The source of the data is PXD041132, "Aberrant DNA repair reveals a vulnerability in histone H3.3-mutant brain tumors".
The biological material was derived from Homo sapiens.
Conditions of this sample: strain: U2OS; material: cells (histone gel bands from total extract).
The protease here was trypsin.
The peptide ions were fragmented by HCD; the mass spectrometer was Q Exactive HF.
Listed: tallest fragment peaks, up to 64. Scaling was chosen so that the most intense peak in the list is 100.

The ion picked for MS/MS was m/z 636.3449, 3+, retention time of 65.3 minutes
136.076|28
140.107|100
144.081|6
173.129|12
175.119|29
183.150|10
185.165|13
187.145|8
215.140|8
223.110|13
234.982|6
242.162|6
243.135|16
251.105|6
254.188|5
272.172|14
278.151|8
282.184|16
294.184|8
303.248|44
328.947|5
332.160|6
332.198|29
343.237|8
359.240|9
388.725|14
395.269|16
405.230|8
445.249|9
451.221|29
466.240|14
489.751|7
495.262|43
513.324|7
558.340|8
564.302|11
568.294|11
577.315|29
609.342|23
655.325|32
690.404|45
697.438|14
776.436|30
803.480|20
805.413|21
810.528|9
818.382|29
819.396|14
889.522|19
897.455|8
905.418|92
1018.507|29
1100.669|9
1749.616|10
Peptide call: FK[Propionyl]YPK[Propionyl]LISYSYMVR, probability 0.80; alternatively anything else, probability 0.20
Neutral mass: 1906.013 Da
Annotated peaks: 136.08 is imm Y; 175.12 is y1; 332.20 is b2; 388.73 is b5++; 395.27 is int(PK[Propionyl]L); 405.23 is y3; 445.25 is int(K[Propionyl]YP); 451.22 is int(ISYS); 495.26 is b3; 568.29 is y4; 655.33 is y5; 776.44 is b5; 818.38 is y6; 889.52 is b6; 905.42 is y7; 1018.51 is y8